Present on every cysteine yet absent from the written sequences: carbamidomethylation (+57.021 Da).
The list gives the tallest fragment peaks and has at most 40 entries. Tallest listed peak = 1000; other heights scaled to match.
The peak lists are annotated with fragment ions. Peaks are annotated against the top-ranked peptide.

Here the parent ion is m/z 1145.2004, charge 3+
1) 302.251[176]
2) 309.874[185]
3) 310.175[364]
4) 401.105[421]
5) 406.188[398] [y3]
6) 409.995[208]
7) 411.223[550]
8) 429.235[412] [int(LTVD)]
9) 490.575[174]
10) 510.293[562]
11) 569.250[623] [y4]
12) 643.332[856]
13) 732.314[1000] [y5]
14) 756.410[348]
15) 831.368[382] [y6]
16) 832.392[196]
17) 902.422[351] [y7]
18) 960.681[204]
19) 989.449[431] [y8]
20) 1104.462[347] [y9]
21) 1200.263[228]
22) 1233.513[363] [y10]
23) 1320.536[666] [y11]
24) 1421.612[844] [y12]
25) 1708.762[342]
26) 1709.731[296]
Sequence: ATLTVDKSSSTAYMELNSLTSEDSAVYYCAR
Confidence: 80%
Neutral mass: 3432.579 Da

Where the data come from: The sample originates from Mus musculus. Astrocyte polyribosome-associated proteins were identified by translating ribosome affinity purification (anti-GFP pull-down) from brains of BacTRAP mice expressing eGFP-tagged ribosomal protein L10a in astrocytes (Aldh1l1 promoter). Wild-type mouse brains processed the same way serve as negative controls; five biological replicates per genotype. The peptides result from digestion with trypsin. Instrument: Q Exactive HF; fragmentation: HCD.